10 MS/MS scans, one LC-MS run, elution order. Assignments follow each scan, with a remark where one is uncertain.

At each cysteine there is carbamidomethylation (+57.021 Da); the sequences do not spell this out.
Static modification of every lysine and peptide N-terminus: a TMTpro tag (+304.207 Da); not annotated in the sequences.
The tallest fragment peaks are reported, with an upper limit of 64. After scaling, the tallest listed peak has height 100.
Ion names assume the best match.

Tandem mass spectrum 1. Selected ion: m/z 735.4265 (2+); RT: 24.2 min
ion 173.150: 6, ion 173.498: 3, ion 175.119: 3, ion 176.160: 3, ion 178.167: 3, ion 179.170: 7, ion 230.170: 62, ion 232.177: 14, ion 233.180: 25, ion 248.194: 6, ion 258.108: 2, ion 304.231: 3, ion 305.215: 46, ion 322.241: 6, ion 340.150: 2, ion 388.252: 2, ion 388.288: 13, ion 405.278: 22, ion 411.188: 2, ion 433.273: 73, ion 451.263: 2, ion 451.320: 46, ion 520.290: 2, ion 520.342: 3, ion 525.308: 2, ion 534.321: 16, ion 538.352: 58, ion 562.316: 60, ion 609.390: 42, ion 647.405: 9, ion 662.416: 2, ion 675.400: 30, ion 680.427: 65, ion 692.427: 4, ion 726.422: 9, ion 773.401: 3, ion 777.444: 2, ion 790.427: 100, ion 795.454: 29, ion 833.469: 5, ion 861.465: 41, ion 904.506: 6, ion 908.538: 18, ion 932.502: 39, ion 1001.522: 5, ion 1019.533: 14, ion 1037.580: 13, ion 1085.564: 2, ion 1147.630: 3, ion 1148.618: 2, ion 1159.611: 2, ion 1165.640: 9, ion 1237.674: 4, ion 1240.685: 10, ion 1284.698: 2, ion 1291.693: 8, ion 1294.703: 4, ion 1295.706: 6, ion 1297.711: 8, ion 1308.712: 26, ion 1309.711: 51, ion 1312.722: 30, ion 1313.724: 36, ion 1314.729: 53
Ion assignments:
451.32 → y1 +K
538.35 → y2 +S
609.39 → y3 +A
680.43 → y4 +A
908.54 → y6 +VE
1037.58 → y7 +E
433.27 → b1 +Q
562.32 → b2 +E
790.43 → b4 +VE
861.47 → b5 +A
932.50 → b6 +A
1019.53 → b7 +S
520.34 → y2-H2O
662.42 → y4-H2O
773.40 → b4-NH3
1001.52 → b7-H2O
405.28 → a1
534.32 → a2
833.47 → a5
904.51 → a6
726.42 → precursor-H2O^2+
305.22 → whole tag
Candidates: {"QEVEAASK": "tentative", "QVEEAASK": "speculative"}
The peaks leave doubt about the order of one residue pair.

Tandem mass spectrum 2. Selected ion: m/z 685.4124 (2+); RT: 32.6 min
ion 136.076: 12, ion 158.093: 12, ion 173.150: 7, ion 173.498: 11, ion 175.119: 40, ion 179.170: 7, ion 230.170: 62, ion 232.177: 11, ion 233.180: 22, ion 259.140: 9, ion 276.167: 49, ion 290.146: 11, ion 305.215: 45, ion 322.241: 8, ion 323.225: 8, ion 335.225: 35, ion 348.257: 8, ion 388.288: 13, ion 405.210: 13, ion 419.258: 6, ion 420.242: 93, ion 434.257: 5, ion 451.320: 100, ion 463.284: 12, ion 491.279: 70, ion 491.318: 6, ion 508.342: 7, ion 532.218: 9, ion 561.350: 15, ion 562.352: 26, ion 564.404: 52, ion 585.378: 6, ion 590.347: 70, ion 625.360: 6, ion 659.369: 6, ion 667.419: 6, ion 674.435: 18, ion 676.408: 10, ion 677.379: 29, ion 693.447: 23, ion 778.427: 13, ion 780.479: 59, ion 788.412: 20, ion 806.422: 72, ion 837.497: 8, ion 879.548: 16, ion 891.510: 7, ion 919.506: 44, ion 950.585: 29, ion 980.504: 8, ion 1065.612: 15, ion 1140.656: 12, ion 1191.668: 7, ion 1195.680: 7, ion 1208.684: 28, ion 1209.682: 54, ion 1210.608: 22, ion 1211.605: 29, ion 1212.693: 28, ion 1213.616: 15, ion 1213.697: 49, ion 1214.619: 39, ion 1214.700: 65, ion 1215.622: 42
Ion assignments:
451.32 → y1 +K
693.45 → y3 +LE
780.48 → y4 +S
879.55 → y5 +V
434.26 → b1 +E
491.28 → b2 +G
590.35 → b3 +V
677.38 → b4 +S
919.51 → b6 +LE
659.37 → b4-H2O
463.28 → a2
562.35 → a3
891.51 → a6
676.41 → precursor-H2O^2+
305.22 → whole tag
Candidates: {"EGVSLEK": "tentative", "EGVSELK": "speculative"}
The peaks leave doubt about the order of one residue pair.

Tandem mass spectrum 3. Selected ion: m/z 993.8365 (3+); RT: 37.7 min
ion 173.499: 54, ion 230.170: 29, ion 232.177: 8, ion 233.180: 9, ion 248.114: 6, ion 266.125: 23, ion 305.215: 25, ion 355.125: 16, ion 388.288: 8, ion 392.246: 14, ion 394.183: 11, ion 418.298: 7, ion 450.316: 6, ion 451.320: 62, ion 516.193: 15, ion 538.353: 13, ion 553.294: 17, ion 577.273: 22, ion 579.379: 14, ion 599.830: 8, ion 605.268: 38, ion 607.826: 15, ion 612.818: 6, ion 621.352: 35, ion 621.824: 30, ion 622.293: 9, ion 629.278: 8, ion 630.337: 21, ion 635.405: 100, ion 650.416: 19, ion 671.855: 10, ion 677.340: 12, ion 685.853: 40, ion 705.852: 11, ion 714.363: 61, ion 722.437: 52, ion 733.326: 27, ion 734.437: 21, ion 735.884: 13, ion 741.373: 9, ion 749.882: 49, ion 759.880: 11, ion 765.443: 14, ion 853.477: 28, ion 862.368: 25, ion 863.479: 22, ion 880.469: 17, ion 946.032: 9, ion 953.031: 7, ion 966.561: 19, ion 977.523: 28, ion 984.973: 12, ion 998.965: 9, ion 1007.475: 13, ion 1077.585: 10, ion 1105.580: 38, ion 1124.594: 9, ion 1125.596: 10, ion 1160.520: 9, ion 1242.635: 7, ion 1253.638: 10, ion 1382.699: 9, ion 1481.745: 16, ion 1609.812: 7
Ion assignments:
451.32 → y1 +K
538.35 → y2 +S
635.41 → y3 +P
722.44 → y4 +S
853.48 → y5 +M
966.56 → y6 +L
1481.75 → y11
741.37 → y11^2+
1609.81 → y13 +GA
392.25 → b1 +S
621.35 → b3 +TQ
734.44 → b4 +L
863.48 → b5 +E
977.52 → b6 +N
1105.58 → b7 +Q
1242.64 → b8 +H
621.82 → b8^2+
685.85 → b9^2+ +Q
714.36 → b10^2+ +G
749.88 → b11^2+ +A
1007.48 → b16^2+
612.82 → b8-H2O^2+
677.34 → b9-NH3^2+
705.85 → b10-NH3^2+
998.97 → b16-NH3^2+
1077.59 → a7
266.13 → int(QH)
394.18 → int(QHQ)
516.19 → int(PDTSD)
629.28 → int(PDTSDL)
305.22 → whole tag
Candidates: {"STQLENQHQGAPDTSDLMSPSK": "firm"}
Precursor mass error: -0.8 ppm

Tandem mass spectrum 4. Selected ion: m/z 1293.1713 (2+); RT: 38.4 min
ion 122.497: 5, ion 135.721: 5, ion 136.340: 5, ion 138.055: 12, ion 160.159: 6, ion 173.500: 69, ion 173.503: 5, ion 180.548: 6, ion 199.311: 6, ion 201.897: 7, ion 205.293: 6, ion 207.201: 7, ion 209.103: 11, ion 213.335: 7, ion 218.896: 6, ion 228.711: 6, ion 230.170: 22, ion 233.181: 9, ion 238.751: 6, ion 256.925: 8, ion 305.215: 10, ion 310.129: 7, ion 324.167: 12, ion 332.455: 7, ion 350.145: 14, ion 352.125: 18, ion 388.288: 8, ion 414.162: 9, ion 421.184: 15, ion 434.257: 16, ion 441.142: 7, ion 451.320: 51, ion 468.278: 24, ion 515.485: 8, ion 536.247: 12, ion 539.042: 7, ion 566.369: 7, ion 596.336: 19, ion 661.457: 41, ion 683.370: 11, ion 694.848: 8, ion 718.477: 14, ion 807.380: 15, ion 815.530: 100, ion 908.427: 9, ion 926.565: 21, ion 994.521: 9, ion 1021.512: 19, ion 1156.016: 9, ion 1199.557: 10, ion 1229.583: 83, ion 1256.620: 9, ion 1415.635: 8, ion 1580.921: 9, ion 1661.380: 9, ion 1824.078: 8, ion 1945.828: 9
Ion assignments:
451.32 → y1 +K
661.46 → y3 +PI
718.48 → y4 +G
815.53 → y5 +P
468.28 → b1 +Y
596.34 → b2 +Q
683.37 → b3 +S
1199.56 → b8
1415.64 → b10 +ES
926.57 → y6-NH3
305.22 → whole tag
Candidates: {"YQSQSGEDESLNQPGPIK": "firm"}
Precursor mass error: +0.6 ppm

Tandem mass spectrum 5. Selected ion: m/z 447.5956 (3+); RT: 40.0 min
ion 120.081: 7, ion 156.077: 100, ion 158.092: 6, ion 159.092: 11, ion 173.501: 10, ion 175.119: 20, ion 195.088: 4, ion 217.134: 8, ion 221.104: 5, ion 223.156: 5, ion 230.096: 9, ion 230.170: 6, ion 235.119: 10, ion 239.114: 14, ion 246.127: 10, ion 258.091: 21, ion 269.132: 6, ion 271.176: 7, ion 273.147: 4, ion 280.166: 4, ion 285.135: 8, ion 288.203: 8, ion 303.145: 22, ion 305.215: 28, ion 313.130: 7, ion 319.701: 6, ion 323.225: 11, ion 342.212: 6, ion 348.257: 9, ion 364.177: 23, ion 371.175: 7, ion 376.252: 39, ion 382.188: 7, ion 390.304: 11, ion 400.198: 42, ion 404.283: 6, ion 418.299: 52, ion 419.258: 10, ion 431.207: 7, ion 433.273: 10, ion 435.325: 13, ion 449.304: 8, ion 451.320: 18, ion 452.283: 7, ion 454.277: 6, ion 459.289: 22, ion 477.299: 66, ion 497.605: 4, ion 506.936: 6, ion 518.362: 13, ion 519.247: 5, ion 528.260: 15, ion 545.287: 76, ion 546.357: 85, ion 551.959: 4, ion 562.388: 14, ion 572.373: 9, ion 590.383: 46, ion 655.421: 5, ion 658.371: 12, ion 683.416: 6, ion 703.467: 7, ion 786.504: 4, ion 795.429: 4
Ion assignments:
175.12 → y1 +R
288.20 → y2 +L
545.29 → y4 +PC
273.15 → y4^2+
658.37 → y5 +L
795.43 → y6 +H
418.30 → b1 +L
546.36 → b2 +Q
683.42 → b3 +H
342.21 → b3^2+
158.09 → y1-NH3
271.18 → y2-NH3
431.21 → y3-NH3
528.26 → y4-NH3
390.30 → a1
518.36 → a2
655.42 → a3
371.18 → int(LPC)
305.22 → whole tag
Candidates: {"LQHLPCLR": "fair"}

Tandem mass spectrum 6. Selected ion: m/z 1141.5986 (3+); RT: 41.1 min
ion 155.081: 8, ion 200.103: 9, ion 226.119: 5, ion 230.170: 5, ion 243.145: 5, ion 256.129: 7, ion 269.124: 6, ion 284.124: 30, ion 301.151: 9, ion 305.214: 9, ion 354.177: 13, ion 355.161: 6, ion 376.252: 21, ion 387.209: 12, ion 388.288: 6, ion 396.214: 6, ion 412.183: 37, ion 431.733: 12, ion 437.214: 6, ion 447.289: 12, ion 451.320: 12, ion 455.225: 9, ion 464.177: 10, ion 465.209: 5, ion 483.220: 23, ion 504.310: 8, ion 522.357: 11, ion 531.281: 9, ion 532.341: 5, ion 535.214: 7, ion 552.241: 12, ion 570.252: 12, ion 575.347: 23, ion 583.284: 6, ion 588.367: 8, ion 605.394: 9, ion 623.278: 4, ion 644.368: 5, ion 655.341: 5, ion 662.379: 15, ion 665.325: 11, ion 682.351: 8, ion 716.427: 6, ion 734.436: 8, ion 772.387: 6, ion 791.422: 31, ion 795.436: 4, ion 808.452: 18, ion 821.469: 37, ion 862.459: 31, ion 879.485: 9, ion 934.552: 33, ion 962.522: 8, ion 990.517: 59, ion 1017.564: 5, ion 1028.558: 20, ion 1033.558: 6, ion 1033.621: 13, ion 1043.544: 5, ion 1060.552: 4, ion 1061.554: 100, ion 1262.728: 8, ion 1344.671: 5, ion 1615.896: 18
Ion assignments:
451.32 → y1 +K
522.36 → y2 +A
376.25 → b1 +A
447.29 → b2 +A
504.31 → b3 +G
575.35 → b4 +A
662.38 → b5 +S
791.42 → b6 +E
862.46 → b7 +A
990.52 → b8 +Q
1061.55 → b9 +A
1344.67 → b12 +PGE
605.39 → y3-CH4SO
734.44 → y4-CH4SO
821.47 → y5-CH4SO
934.55 → y6-CH4SO
1033.62 → y7-CH4SO
1262.73 → y9-CH4SO
1615.90 → y13-CH4SO
644.37 → b5-H2O
1043.54 → b9-H2O
962.52 → a8
1033.56 → a9
200.10 → int(AGA)
226.12 → int(APG)
284.12 → int(PGE)
354.18 → int(QAPG)
355.16 → int(APGE)
412.18 → int(PGEQ)
455.23 → int(PAGQT)
483.22 → int(PGEQA)
570.25 → int(PGEQAS)
583.28 → int(PAGQTQ)
305.21 → whole tag
Candidates: {"AAGASEAQAPGEQASLPAGQTQVLSEM[Oxidation]AK": "good"}
Precursor mass error: +2.8 ppm

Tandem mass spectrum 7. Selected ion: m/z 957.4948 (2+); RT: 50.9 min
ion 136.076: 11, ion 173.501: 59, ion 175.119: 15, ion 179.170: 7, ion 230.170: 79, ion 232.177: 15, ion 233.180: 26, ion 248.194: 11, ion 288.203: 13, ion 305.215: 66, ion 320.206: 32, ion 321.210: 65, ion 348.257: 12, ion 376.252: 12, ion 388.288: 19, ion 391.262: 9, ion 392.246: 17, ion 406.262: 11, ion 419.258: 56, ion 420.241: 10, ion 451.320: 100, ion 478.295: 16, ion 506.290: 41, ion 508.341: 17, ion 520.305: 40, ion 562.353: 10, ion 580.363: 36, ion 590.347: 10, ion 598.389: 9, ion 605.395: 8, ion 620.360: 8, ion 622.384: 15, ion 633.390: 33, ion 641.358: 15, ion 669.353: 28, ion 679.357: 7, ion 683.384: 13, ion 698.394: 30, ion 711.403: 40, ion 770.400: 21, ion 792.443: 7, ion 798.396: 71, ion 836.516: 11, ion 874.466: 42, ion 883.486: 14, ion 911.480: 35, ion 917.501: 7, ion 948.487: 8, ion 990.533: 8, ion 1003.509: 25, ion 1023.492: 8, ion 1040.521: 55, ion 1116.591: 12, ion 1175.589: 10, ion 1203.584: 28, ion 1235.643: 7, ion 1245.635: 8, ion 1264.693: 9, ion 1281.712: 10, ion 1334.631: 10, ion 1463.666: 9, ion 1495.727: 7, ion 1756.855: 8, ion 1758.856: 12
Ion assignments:
451.32 → y1 +K
580.36 → y2 +E
711.40 → y3 +M
874.47 → y4 +Y
1003.51 → y5 +E
1116.59 → y6 +I
1245.64 → y7 +E
1495.73 → y9 +SY
419.26 → b1 +N
506.29 → b2 +S
669.35 → b3 +Y
798.40 → b4 +E
911.48 → b5 +I
1040.52 → b6 +E
1203.58 → b7 +Y
1334.63 → b8 +M
1463.67 → b9 +E
562.35 → y2-H2O
1023.49 → b6-NH3
391.26 → a1
478.30 → a2
641.36 → a3
770.40 → a4
883.49 → a5
1175.59 → a7
948.49 → precursor-H2O^2+
136.08 → Y immonium
305.22 → whole tag
Candidates: {"NSYEIEYMEK": "firm"}
Precursor mass error: +0.7 ppm

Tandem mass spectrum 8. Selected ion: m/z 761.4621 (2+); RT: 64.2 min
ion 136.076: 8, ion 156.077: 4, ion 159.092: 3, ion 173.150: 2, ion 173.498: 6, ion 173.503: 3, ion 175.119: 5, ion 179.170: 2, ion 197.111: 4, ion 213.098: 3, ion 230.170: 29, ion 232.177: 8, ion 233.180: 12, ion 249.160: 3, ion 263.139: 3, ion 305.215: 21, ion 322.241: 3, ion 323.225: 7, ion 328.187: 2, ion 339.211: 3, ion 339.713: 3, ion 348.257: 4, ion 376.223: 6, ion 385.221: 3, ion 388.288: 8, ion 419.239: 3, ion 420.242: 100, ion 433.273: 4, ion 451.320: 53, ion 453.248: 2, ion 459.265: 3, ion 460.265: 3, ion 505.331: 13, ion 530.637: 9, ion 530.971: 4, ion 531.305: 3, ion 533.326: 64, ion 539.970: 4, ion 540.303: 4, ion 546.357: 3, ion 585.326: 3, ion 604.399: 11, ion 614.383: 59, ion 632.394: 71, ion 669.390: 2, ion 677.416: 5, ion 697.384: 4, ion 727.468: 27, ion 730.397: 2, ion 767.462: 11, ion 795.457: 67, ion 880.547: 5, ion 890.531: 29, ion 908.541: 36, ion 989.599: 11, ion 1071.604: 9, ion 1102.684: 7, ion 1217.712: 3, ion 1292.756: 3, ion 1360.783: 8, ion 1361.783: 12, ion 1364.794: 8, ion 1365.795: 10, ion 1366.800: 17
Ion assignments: none
Candidates: not identified

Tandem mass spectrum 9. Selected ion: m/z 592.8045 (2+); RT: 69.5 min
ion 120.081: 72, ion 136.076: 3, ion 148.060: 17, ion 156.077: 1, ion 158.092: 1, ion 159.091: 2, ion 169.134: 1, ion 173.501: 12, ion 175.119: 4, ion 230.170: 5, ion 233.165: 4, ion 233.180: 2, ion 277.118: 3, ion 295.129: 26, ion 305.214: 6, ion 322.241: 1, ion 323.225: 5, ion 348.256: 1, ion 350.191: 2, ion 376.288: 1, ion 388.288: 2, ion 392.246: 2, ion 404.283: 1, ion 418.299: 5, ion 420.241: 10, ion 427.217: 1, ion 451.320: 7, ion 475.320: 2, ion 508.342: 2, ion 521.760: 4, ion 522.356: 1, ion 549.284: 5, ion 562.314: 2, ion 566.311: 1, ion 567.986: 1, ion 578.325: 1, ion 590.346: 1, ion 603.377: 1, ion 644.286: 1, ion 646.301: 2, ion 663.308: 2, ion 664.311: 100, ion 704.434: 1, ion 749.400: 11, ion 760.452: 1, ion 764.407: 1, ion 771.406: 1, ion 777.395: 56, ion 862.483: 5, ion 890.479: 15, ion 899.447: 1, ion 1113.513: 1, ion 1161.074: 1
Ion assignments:
148.06 → y1 +E
295.13 → y2 +F
420.24 → b1 +D
549.28 → b2 +E
664.31 → b3 +D
777.40 → b4 +L
890.48 → b5 +L
277.12 → y2-H2O
646.30 → b3-H2O
392.25 → a1
749.40 → a4
862.48 → a5
120.08 → F immonium
305.21 → whole tag
Candidates: {"DEDLLFE": "good"}
Precursor mass error: +0.9 ppm

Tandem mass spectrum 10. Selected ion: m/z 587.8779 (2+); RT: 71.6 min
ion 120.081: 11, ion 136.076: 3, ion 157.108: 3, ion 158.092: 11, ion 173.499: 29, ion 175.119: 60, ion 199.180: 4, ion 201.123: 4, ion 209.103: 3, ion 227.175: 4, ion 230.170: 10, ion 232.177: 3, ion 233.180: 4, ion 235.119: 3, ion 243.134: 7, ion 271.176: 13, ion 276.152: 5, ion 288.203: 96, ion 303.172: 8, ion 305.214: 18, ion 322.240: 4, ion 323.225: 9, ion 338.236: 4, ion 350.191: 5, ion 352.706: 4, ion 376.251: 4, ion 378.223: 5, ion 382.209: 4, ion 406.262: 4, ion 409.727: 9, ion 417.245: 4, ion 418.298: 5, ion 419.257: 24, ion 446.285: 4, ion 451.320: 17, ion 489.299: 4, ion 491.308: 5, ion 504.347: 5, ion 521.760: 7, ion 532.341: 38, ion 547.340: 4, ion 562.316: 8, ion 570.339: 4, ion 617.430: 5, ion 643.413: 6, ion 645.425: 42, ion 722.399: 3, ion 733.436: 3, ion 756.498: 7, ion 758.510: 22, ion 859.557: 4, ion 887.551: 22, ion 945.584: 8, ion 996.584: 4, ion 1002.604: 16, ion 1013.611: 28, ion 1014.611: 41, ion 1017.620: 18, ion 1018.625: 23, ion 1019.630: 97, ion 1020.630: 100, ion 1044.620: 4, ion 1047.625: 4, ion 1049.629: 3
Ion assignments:
175.12 → y1 +R
288.20 → y2 +I
417.25 → y3 +E
643.41 → y5 +LI
418.30 → b1 +L
532.34 → b2 +N
645.43 → b3 +L
758.51 → b4 +I
887.55 → b5 +E
157.11 → y1-H2O
158.09 → y1-NH3
271.18 → y2-NH3
504.35 → a2
617.43 → a3
859.56 → a5
305.21 → whole tag
Candidates: {"LNLIEIR": "fair"}

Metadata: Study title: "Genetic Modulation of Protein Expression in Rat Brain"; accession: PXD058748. Species of origin: Rattus norvegicus. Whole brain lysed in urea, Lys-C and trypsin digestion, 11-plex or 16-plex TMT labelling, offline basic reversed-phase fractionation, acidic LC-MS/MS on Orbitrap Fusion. Experimental condition: material: whole brain. Digested with trypsin. Peptides were fragmented with HCD and the spectra were recorded on Orbitrap Fusion.